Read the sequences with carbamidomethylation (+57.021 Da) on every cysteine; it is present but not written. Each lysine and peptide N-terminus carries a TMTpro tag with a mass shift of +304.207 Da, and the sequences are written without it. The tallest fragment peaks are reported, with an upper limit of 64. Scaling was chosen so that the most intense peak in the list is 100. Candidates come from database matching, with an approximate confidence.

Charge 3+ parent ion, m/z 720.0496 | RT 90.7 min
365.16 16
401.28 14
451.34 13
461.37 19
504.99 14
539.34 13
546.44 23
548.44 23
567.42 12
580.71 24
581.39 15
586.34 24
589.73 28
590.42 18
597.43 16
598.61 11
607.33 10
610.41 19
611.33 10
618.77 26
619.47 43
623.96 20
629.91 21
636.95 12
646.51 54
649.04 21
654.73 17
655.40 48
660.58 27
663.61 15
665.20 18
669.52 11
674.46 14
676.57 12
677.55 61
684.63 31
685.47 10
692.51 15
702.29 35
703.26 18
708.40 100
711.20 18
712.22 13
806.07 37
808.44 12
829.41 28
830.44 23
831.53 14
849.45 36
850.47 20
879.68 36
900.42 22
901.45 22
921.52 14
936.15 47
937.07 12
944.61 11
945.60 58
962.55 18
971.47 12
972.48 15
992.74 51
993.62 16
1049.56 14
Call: EYPNLSTSLDDAFLLR (prob. 0.99)
Modified residues: only the fixed ones | Formula: C91[13C]7H153N21[15N]2O31 | Calculated monoisotopic mass: 2157.1278 Da | Error: -0.4 ppm | Share of listed intensity explained: 32%
What each peak is: y3 401.28 | y4 548.44 | b2 597.43 | y5 619.47 | b9-H2O²⁺ 646.51 | b9²⁺ 655.40 | b12²⁺ 806.07 | b4 808.44 | y7 849.45 | y7+i 850.47 | b13²⁺ 879.68 | b5 921.52 | b14²⁺ 936.15 | y8 962.55 | b15²⁺ 992.74 | y9 1049.56

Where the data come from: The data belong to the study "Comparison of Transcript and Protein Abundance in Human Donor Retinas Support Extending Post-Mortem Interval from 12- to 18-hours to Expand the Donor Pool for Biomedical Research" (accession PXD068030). Organism(s): Homo sapiens. Experimental condition: material: retina (macular punch inferior to fovea); mixed in multiplex: post-mortem interval 12 h and 18 h, 7 donors; fraction: high pH fraction 26% acetonitrile. Proteins were subjected to digestion with trypsin. Run on Orbitrap Eclipse, fragmented with CID. Fragment masses are of low resolution, good to about 0.5 m/z.